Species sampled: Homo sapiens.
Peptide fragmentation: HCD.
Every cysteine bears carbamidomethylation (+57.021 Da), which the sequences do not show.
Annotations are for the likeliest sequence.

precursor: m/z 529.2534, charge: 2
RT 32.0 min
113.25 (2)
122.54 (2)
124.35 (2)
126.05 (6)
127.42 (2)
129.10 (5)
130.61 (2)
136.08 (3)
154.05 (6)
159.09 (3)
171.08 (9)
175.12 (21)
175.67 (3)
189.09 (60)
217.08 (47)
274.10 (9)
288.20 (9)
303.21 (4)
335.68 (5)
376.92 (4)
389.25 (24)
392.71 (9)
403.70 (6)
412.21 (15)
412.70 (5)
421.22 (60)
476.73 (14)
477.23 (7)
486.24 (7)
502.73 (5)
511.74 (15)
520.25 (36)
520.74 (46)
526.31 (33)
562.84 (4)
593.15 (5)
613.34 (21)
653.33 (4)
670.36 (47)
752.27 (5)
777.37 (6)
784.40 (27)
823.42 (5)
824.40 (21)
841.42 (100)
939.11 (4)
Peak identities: 175.12 = y1 +R, 288.20 = y2 +I, 389.25 = y3 +T, 526.31 = y4 +H, 613.34 = y5 +S, 670.36 = y6 +G, 335.68 = y6++, 784.40 = y7 +N, 392.71 = y7++, 841.42 = y8 +G, 421.22 = y8++, 217.08 = b2 +SE, 274.10 = b3 +G, 653.33 = y6-NH3, 823.42 = y8-H2O, 824.40 = y8-NH3, 412.21 = y8-H2O++, 412.70 = y8-NH3++, 476.73 = y9-H2O++, 477.23 = y9-NH3++, 189.09 = a2, 520.25 = parent-H2O++, 520.74 = parent-NH3++
Leading candidate: SEGNGSHTIR [high, 99%]
Monoisotopic mass: 1056.4948 Da
Share of listed intensity explained: 85%
Backbone bonds with an ion: 8 of 9
Protein: Staphylococcal nuclease domain-containing protein 1 (SND1, Q7KZF4)
Protein positions: 165-174
Protein's organism: Homo sapiens